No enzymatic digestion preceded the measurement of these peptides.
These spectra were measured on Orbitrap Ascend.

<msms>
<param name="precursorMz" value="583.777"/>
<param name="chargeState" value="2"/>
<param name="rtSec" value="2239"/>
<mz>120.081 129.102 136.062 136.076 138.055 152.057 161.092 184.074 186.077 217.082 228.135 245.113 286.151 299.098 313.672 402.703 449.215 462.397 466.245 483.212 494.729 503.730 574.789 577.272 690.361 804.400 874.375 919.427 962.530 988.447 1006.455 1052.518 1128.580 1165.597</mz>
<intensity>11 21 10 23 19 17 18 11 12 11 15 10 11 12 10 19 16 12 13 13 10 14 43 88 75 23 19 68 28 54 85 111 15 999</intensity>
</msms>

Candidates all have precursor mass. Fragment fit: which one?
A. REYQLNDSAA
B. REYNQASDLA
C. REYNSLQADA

REYQLNDSAA, candidate A. The number of matched b and y ions is 10 for A, 2 for B and 2 for C.

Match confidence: 99%
Peak labels:
161.092,y(2)
286.151,b(2)
449.215,b(3)
577.272,b(4)
690.361,b(5)
804.400,b(6)
402.703,b(6) 2+
919.427,b(7)
1006.455,b(8)
503.730,b(8) 2+
988.447,b(8)-H2O
494.729,b(8)-H2O 2+
136.076,imm(Y)